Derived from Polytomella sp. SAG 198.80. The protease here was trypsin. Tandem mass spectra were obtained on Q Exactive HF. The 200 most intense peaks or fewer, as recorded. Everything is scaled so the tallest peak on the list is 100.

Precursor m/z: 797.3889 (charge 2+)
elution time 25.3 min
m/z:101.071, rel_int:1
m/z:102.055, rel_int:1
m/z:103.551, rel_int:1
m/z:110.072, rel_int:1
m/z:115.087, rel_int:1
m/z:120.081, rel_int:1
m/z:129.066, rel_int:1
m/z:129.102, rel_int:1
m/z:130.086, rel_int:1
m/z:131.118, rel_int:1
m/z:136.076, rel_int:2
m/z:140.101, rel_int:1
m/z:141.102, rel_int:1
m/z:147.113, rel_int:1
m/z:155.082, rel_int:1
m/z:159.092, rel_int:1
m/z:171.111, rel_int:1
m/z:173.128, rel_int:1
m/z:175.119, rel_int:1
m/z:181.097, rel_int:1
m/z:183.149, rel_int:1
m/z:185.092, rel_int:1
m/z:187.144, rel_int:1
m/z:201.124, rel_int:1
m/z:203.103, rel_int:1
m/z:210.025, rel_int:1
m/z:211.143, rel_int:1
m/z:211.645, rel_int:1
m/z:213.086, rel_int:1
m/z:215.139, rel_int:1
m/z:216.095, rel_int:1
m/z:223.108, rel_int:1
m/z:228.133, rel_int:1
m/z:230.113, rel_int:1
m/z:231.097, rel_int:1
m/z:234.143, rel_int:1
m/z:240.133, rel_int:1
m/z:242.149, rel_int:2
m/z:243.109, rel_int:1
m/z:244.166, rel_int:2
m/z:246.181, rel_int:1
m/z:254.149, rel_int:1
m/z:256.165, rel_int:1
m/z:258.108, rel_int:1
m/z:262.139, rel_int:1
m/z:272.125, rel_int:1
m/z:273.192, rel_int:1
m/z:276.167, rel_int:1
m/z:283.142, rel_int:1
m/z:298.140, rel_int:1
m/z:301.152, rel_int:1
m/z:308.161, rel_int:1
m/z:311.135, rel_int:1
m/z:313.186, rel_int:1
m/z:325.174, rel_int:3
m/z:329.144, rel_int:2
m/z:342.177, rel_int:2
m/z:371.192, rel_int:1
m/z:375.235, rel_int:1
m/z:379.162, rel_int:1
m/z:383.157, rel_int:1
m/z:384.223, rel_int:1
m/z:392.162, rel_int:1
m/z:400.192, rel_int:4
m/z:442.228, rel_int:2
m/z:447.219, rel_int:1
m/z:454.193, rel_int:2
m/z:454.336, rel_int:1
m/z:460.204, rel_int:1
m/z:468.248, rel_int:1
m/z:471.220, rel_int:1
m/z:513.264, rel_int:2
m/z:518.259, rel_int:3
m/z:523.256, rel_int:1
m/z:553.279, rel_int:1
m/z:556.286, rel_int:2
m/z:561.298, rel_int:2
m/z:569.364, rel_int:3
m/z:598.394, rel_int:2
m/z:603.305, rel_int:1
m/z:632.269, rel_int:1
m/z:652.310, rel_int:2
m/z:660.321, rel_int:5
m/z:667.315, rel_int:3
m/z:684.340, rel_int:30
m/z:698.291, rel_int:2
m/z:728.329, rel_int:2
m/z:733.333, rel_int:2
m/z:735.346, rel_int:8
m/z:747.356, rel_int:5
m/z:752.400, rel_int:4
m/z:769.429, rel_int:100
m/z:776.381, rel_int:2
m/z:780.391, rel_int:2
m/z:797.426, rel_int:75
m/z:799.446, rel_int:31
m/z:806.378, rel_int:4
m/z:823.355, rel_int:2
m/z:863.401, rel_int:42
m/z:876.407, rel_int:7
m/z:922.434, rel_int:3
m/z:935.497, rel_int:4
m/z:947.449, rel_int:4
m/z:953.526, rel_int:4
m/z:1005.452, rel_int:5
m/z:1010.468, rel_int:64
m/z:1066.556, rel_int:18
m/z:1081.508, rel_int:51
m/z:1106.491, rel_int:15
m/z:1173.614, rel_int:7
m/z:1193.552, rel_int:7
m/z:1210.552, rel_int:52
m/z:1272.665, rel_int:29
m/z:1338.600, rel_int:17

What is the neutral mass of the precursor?
First m/z − 1.00728, then × 2: 1592.763 Da.

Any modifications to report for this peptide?
Modified: yes (propionamide on C10).

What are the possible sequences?
AALQEAFGAC(pam)GEVTR [strong]

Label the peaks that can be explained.
y9 1010.468, y11 1210.552, y10 1081.508, y8 863.401, y12 1338.600, y6 735.346, y7 806.378, y5 561.298, int LQ 242.149, b5 513.264, int ALQE 442.228, int QEA 329.144, y1 175.119, b4 384.223, b3 256.165, int QE-CO 230.113, y3 375.235, y2 276.167, int QE 258.108, imm(F) 120.081, int VT 201.124, int ALQ 313.186, int LQE 371.192, int QEA-H2O 311.135, int VT-CO 173.128, imm(Q) 101.071, a2 115.087, int GA 129.066, imm(E) 102.055

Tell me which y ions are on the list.
y1, y2, y3, y5, y6, y7, y8, y9, y10, y11 and y12.

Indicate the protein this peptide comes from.
RRM domain-containing protein (PPAR00522_LOCUS21286, A0A7S0VK70, Polytomella parva), residues 258 to 272.

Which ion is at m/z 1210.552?
The m/z 1210.552 peak is y11, meaning the last 11 residues (EAFGACGEVTR), charge 1+.

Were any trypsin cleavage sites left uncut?
Missed cleavages: none.